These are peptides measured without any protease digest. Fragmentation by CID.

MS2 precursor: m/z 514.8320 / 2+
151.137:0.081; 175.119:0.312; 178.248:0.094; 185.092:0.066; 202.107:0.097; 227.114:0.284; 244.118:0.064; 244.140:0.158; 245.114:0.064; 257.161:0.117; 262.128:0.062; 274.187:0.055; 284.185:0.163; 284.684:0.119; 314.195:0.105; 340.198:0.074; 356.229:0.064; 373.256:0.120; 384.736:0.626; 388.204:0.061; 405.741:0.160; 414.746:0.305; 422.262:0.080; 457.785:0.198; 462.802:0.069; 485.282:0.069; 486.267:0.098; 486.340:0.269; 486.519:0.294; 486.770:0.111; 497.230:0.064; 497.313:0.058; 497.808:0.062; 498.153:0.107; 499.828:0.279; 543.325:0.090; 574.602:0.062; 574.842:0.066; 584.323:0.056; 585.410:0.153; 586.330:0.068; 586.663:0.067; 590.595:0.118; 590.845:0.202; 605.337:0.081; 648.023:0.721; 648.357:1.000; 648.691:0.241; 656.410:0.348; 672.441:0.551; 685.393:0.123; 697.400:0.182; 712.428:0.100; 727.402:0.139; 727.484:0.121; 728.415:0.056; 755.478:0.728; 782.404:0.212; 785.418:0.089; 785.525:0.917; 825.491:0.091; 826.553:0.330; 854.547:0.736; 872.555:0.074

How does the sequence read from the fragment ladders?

Precursor m/z = 514.8320, charge = 2+, neutral mass = 1027.649 Da.

y-ion series, C-terminus onward, starting at 19.018 (water plus a proton):
y1 175.119: +156.101 = R
y2 274.187: +99.068 = V
y3 373.256: +99.069 = V
y4 486.340: +113.084 = L/I
y5 585.410: +99.070 = V
y6 672.441: +87.031 = S
y7 785.525: +113.084 = L/I
From the last y ion up to MH+: 243.13 = a gap that may be D + K, or R + S (this step gives no order)

The b ladder begins at 1.007 (a proton) and is read from the N-terminus:
b2 244.140: +243.133 = a gap that may be D + K, or R + S (this step gives no order)
b ion 543.325: +299.185 = residues left unassigned
b ion 656.410: +113.085 = L/I
b ion 755.478: +99.068 = V
b ion 854.547: +99.069 = V
Remaining mass between the last b ion and MH+ - H2O: 156.10 = R

From these steps alone: (243.133 Da)LSVLVVR. L is written for L/I.

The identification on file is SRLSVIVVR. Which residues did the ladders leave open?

243.133 = SR (calculated 243.133)
Calculated mass 1027.650 Da; observed 1027.649 Da.

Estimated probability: 99%
Fragment annotation:
mz,ion
785.53,y7+
854.55,b8+
755.48,b7+
672.44,y6+
656.41,b6+
826.55,a8+
175.12,y1+
227.11,b2-NH3+
486.34,y4+
244.14,b2+
585.41,y5+
727.48,a7+
373.26,y3+
257.16,y2-NH3+
543.33,b5+
340.20,b3-NH3+
462.80,y8-NH3++
356.23,y3-NH3+
274.19,y2+